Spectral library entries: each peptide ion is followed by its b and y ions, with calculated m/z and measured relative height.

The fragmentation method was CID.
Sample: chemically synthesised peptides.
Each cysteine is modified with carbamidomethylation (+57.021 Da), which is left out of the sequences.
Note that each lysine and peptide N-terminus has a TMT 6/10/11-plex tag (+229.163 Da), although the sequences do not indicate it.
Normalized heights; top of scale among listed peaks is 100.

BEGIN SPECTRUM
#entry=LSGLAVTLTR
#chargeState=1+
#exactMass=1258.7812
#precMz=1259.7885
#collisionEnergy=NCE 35
mz | Rel. Int. [%] | assignment
----- | ----- | -----
389.251 | 1 | y3
430.286 | 7 | b2
487.308 | 17 | b3
490.298 | 3 | y4
589.367 | 4 | y5
600.392 | 47 | b4
660.404 | 3 | y6
671.429 | 91 | b5
770.497 | 100 | b6
773.488 | 4 | y7
830.509 | 10 | y8
871.545 | 67 | b7
917.541 | 7 | y9
984.629 | 40 | b8
1085.677 | 73 | b9
END SPECTRUM

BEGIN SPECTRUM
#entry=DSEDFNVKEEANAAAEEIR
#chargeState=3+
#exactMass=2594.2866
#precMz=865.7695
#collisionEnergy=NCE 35
mz | Rel. Int. [%] | assignment
----- | ----- | -----
288.203 | 21 | y2
345.197 | 11 | b1
417.246 | 8 | y3
432.229 | 3 | b2
546.288 | 3 | y4
561.272 | 10 | b3
617.325 | 5 | y5
676.299 | 61 | b4
688.362 | 9 | y6
697.372 | 25 | b8(2+)
759.400 | 10 | y7
761.893 | 29 | b9(2+)
780.415 | 10 | y12(2+)
823.367 | 6 | b5
826.414 | 47 | b10(2+)
829.949 | 11 | y13(2+)
873.442 | 6 | y8
886.971 | 5 | y14(2+)
918.954 | 25 | b12(2+)
937.410 | 9 | b6
944.480 | 17 | y9
954.473 | 20 | b13(2+)
960.505 | 100 | y15(2+)
989.992 | 25 | b14(2+)
1018.018 | 9 | y16(2+)
1025.510 | 21 | b15(2+)
1036.479 | 7 | b7
1073.522 | 15 | y10
1082.540 | 6 | y17(2+)
1090.031 | 38 | b16(2+)
1126.056 | 31 | y18(2+)
1154.553 | 83 | b17(2+)
1202.565 | 14 | y11
1211.095 | 29 | b18(2+)
1559.823 | 3 | y12
END SPECTRUM

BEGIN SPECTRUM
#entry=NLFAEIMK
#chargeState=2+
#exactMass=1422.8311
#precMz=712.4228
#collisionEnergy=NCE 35
mz | Rel. Int. [%] | assignment
----- | ----- | -----
344.213 | 77 | b1
376.276 | 55 | y1
457.297 | 68 | b2
507.316 | 70 | y2
540.820 | 3 | y7(2+)
604.366 | 77 | b3
620.400 | 80 | y3
675.403 | 53 | b4
749.443 | 49 | y4
804.445 | 90 | b5
820.480 | 90 | y5
917.529 | 51 | b6
967.548 | 100 | y6
1048.570 | 32 | b7
1080.632 | 42 | y7
END SPECTRUM

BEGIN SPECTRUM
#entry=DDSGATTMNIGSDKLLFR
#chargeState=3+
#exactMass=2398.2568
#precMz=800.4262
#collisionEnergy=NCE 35
mz | Rel. Int. [%] | assignment
----- | ----- | -----
322.187 | 3 | y2
345.197 | 10 | b1
435.271 | 4 | y3
453.310 | 77 | y5(2+)
460.224 | 32 | b2
510.824 | 2 | y6(2+)
547.256 | 5 | b3
548.355 | 5 | y4
554.340 | 3 | y7(2+)
582.851 | 7 | y8(2+)
604.278 | 9 | b4
639.393 | 9 | y9(2+)
675.315 | 13 | b5
696.414 | 8 | y10(2+)
761.934 | 6 | y11(2+)
776.362 | 9 | b6
812.458 | 3 | y12(2+)
862.982 | 6 | y13(2+)
877.410 | 11 | b7
898.501 | 5 | y14(2+)
905.613 | 13 | y5
926.462 | 7 | b14(2+)
927.011 | 19 | y15(2+)
970.527 | 35 | y16(2+)
983.004 | 10 | b15(2+)
1008.451 | 8 | b8
1020.640 | 5 | y6
1028.041 | 25 | y17(2+)
1039.546 | 11 | b16(2+)
1107.672 | 6 | y7
1113.080 | 28 | b17(2+)
1122.494 | 100 | b9
1164.694 | 24 | y8
1235.578 | 6 | b10
1277.778 | 4 | y9
1292.599 | 1 | b11
1391.821 | 5 | y10
1494.658 | 18 | b13
1522.861 | 2 | y11
END SPECTRUM

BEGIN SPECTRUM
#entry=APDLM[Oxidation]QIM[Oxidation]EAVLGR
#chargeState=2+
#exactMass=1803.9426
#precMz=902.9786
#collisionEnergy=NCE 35
mz | Rel. Int. [%] | assignment
----- | ----- | -----
301.207 | 25 | b1
513.287 | 100 | b3
752.879 | 25 | y13(2+)
1292.670 | 50 | y11
1504.750 | 50 | y13
END SPECTRUM

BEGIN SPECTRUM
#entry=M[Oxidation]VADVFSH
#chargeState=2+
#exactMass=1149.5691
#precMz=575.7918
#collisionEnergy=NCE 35
mz | Rel. Int. [%] | assignment
----- | ----- | -----
243.109 | 30 | y2
377.206 | 4 | b1
390.177 | 17 | y3
476.274 | 9 | b2
489.246 | 70 | y4
547.311 | 17 | b3
662.338 | 70 | b4
761.406 | 39 | b5
908.475 | 57 | b6
995.507 | 100 | b7
END SPECTRUM

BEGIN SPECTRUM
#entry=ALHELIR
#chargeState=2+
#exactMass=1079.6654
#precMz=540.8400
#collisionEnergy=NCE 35
mz | Rel. Int. [%] | assignment
----- | ----- | -----
175.119 | 39 | y1
288.203 | 7 | y2
301.207 | 23 | b1
334.198 | 2 | y5(2+)
340.700 | 77 | b4(2+)
390.740 | 2 | y6(2+)
397.242 | 100 | b5(2+)
401.287 | 58 | y3
414.291 | 30 | b2
453.784 | 21 | b6(2+)
530.330 | 11 | y4
551.350 | 26 | b3
667.389 | 30 | y5
680.393 | 70 | b4
780.473 | 34 | y6
793.477 | 59 | b5
906.561 | 62 | b6
END SPECTRUM

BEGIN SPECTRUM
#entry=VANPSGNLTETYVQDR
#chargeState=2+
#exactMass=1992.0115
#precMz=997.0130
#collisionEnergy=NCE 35
mz | Rel. Int. [%] | assignment
----- | ----- | -----
329.239 | 22 | b1
400.276 | 22 | b2
418.204 | 4 | y3
506.241 | 2 | y8(2+)
514.319 | 59 | b3
517.273 | 8 | y4
611.371 | 6 | b4
619.804 | 4 | y10(2+)
648.315 | 2 | y11(2+)
680.336 | 16 | y5
691.831 | 4 | y12(2+)
698.403 | 10 | b5
740.357 | 10 | y13(2+)
755.425 | 10 | b6
781.384 | 33 | y6
797.379 | 8 | y14(2+)
832.897 | 6 | y15(2+)
869.468 | 18 | b7
910.427 | 14 | y7
982.552 | 14 | b8
1011.474 | 14 | y8
1083.600 | 12 | b9
1124.558 | 12 | y9
1212.642 | 22 | b10
1238.601 | 8 | y10
1295.623 | 18 | y11
1313.690 | 12 | b11
1382.655 | 12 | y12
1476.753 | 10 | b12
1479.707 | 100 | y13
1575.822 | 16 | b13
1593.750 | 31 | y14
1664.787 | 47 | y15
1703.880 | 4 | b14
1818.907 | 45 | b15
END SPECTRUM

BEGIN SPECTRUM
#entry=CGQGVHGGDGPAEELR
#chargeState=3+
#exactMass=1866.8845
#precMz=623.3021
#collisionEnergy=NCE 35
mz | Rel. Int. [%] | assignment
----- | ----- | -----
288.203 | 31 | y2
357.693 | 2 | y6(2+)
386.203 | 1 | y7(2+)
390.201 | 3 | b1
417.246 | 10 | y3
434.718 | 54 | b6(2+)
443.717 | 1 | y8(2+)
447.222 | 3 | b2
463.229 | 27 | b7(2+)
472.228 | 2 | y9(2+)
491.740 | 10 | b8(2+)
500.738 | 7 | y10(2+)
546.288 | 6 | y4
549.253 | 94 | b9(2+)
569.268 | 91 | y11(2+)
575.281 | 13 | b3
577.764 | 27 | b10(2+)
618.802 | 1 | y12(2+)
626.291 | 1 | b11(2+)
632.302 | 25 | b4
647.313 | 6 | y13(2+)
661.809 | 8 | b12(2+)
711.342 | 2 | y14(2+)
714.378 | 19 | y6
726.330 | 26 | b13(2+)
731.371 | 100 | b5
739.853 | 5 | y15(2+)
771.400 | 66 | y7
790.852 | 78 | b14(2+)
847.394 | 16 | b15(2+)
868.430 | 8 | b6
886.427 | 9 | y8
925.451 | 2 | b7
943.448 | 21 | y9
982.473 | 3 | b8
1000.469 | 60 | y10
1097.500 | 4 | b9
1137.528 | 7 | y11
1154.521 | 1 | b10
END SPECTRUM

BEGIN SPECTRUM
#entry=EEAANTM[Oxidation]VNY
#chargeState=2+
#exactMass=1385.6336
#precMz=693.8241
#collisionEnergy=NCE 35
mz | Rel. Int. [%] | assignment
----- | ----- | -----
296.124 | 30 | y2
359.213 | 2 | b1
395.193 | 17 | y3
488.255 | 100 | b2
542.228 | 10 | y4
559.292 | 14 | b3
630.330 | 39 | b4
643.276 | 18 | y5
744.373 | 30 | b5
757.319 | 11 | y6
828.356 | 8 | y7
845.420 | 24 | b6
899.393 | 2 | y8
992.456 | 45 | b7
1091.524 | 77 | b8
1205.567 | 1 | b9
END SPECTRUM

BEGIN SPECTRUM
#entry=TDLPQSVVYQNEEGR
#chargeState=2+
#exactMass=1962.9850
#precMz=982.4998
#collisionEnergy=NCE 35
mz | Rel. Int. [%] | assignment
----- | ----- | -----
331.218 | 6 | b1
361.183 | 3 | y3
446.245 | 100 | b2
490.226 | 2 | y4
559.329 | 37 | b3
604.269 | 5 | y5
656.382 | 3 | b4
703.339 | 1 | y12(2+)
732.327 | 6 | y6
784.440 | 10 | b5
871.472 | 11 | b6
895.390 | 24 | y7
970.541 | 5 | b7
994.459 | 19 | y8
1069.609 | 25 | b8
1093.527 | 9 | y9
1180.559 | 15 | y10
1232.672 | 8 | b9
1308.618 | 4 | y11
1360.731 | 6 | b10
1405.671 | 90 | y12
1474.774 | 2 | b11
1518.755 | 58 | y13
1603.817 | 4 | b12
1633.782 | 8 | y14
1732.859 | 5 | b13
1789.881 | 3 | b14
END SPECTRUM

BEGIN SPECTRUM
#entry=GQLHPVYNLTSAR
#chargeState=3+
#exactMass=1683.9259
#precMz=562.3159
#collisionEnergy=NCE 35
mz | Rel. Int. [%] | assignment
----- | ----- | -----
175.119 | 2 | y1
246.156 | 2 | y2
287.192 | 2 | b1
333.188 | 42 | y3
381.727 | 6 | b5(2+)
412.717 | 1 | y7(2+)
415.250 | 15 | b2
431.261 | 29 | b6(2+)
434.236 | 16 | y4
462.251 | 10 | y8(2+)
510.777 | 68 | y9(2+)
512.792 | 30 | b7(2+)
528.334 | 73 | b3
547.320 | 44 | y5
569.814 | 10 | b8(2+)
579.307 | 4 | y10(2+)
626.356 | 14 | b9(2+)
635.849 | 3 | y11(2+)
661.363 | 21 | y6
665.393 | 100 | b4
676.880 | 3 | b10(2+)
699.878 | 1 | y12(2+)
720.396 | 5 | b11(2+)
755.914 | 4 | b12(2+)
824.426 | 69 | y7
861.514 | 1 | b6
923.495 | 10 | y8
1020.547 | 41 | y9
END SPECTRUM